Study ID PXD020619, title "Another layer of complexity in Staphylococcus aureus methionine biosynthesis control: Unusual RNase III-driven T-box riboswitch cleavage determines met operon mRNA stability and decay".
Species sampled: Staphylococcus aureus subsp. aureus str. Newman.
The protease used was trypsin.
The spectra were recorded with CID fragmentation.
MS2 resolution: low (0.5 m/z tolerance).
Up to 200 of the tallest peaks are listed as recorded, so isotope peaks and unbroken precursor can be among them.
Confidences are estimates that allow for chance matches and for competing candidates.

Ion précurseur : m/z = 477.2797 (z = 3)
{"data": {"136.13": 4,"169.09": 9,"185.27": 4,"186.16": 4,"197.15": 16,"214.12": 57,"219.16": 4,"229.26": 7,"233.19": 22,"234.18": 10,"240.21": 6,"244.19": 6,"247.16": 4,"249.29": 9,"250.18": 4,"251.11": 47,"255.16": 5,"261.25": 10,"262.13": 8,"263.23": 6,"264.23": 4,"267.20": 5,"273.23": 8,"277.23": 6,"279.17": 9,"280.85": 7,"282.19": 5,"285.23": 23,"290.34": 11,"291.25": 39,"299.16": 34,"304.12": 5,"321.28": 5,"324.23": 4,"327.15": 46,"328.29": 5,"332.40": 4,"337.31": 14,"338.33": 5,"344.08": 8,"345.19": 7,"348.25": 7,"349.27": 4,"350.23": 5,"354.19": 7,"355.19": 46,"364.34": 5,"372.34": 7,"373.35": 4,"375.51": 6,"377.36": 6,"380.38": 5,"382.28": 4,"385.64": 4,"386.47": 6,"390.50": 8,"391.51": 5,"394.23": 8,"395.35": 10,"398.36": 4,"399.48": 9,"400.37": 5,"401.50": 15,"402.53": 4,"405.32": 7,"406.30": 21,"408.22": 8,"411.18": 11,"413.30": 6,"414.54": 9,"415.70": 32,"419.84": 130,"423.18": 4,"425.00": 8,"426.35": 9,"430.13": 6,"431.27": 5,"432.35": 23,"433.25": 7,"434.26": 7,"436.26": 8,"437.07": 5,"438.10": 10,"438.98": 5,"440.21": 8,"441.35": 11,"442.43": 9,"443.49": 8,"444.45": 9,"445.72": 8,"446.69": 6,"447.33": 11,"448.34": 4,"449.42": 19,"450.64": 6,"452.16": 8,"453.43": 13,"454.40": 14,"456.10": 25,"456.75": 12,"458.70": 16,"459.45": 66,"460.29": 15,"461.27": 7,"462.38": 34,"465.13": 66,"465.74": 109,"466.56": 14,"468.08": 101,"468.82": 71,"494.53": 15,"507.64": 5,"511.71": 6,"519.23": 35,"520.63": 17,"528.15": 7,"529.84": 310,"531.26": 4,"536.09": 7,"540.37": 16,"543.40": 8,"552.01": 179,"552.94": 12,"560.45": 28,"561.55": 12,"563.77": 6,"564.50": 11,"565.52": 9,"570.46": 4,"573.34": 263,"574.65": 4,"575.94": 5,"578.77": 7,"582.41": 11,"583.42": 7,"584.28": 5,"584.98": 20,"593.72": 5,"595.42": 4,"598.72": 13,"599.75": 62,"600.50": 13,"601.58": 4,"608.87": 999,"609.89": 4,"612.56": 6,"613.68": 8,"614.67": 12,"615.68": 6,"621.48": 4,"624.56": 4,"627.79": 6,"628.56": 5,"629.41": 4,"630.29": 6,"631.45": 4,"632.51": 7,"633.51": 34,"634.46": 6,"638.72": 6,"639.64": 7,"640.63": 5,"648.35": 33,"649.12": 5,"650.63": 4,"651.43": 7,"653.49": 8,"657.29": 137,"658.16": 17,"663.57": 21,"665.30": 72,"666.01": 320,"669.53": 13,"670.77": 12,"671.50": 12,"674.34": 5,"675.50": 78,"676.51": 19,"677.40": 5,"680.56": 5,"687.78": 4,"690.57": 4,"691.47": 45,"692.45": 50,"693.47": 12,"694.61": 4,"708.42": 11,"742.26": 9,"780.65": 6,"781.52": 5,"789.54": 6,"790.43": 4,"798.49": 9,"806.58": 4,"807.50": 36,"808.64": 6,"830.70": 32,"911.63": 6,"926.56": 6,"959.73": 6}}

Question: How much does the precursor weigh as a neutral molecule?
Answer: 1428.817 Da. Working: subtract the proton mass 1.00728 from the m/z, then multiply by 3.

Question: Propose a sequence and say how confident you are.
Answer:
  VNASVEPTLIDK[Label:13C(6)15N(2)]K[Label:13C(6)15N(2)] [0.99]

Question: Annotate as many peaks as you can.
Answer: 214.12 = b(2); 285.23 = b(3); 291.25 = y(2); 355.19 = b(4)-NH3; 406.30 = y(3); 415.70 = y(7)^2+; 519.23 = y(4); 529.84 = y(9)^2+; 573.34 = y(10)^2+; 608.87 = y(11)^2+; 657.29 = y(12)-H2O^2+ or y(12)-NH3^2+; 666.01 = y(12)^2+; 830.70 = y(7)